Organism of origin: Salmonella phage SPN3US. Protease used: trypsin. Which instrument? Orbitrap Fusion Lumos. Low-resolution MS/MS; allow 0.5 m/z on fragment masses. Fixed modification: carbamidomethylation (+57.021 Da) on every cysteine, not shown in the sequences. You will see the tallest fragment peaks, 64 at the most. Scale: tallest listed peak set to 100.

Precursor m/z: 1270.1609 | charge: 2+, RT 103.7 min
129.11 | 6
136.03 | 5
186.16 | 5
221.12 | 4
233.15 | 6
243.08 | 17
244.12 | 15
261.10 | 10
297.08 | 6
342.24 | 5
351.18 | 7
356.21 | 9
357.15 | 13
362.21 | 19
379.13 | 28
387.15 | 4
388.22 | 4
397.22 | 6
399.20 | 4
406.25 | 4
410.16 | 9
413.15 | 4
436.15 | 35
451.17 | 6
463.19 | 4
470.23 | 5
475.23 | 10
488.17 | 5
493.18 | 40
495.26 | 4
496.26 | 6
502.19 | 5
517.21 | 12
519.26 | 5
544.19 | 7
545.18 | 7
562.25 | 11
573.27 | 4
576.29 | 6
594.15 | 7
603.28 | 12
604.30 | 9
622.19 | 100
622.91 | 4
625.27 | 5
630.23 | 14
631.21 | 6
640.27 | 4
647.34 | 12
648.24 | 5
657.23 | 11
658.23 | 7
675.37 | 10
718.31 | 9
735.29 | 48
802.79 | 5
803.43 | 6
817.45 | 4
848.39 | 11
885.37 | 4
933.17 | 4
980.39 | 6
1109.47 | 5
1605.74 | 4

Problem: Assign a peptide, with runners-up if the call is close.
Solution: YGVGGQLPYPEGLVEYVDKITGGK
Match probability: 99%
Runners-up: nothing close

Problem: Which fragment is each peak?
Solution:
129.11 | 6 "y1-18"
136.03 | 5 "?"
186.16 | 5 "y2-18"
221.12 | 4 "b2"
233.15 | 6 "?"
243.08 | 17 "y3-18"
244.12 | 15 "?"
261.10 | 10 "y3"
297.08 | 6 "?"
342.24 | 5 "?"
351.18 | 7 "?"
356.21 | 9 "?"
357.15 | 13 "?"
362.21 | 19 "y4"
379.13 | 28 "?"
387.15 | 4 "?"
388.22 | 4 "?"
397.22 | 6 "?"
399.20 | 4 "?"
406.25 | 4 "a5"
410.16 | 9 "?"
413.15 | 4 "?"
436.15 | 35 "?"
451.17 | 6 "?"
463.19 | 4 "?"
470.23 | 5 "?"
475.23 | 10 "y5"
488.17 | 5 "?"
493.18 | 40 "?"
495.26 | 4 "?"
496.26 | 6 "?"
502.19 | 5 "?"
517.21 | 12 "?"
519.26 | 5 "?"
544.19 | 7 "b6-18"
545.18 | 7 "b6-17"
562.25 | 11 "b6"
573.27 | 4 "?"
576.29 | 6 "?"
594.15 | 7 "?"
603.28 | 12 "y6"
604.30 | 9 "?"
622.19 | 100 "?"
622.91 | 4 "?"
625.27 | 5 "?"
630.23 | 14 "?"
631.21 | 6 "?"
640.27 | 4 "?"
647.34 | 12 "a7"
648.24 | 5 "?"
657.23 | 11 "b7-18"
658.23 | 7 "?"
675.37 | 10 "b7"
718.31 | 9 "y7"
735.29 | 48 "?"
802.79 | 5 "y15^2"
803.43 | 6 "?"
817.45 | 4 "y8"
848.39 | 11 "?"
885.37 | 4 "?"
933.17 | 4 "y17^2"
980.39 | 6 "y9"
1109.47 | 5 "y10"
1605.74 | 4 "?"

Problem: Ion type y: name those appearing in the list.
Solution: y3, y4, y5, y6, y7, y8, y9, y10, y15 and y17.

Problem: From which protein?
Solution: Uncharacterized protein (SPN3US_0026, G5DEB9), residues 173 to 196.

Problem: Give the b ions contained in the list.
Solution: b2, b6 and b7.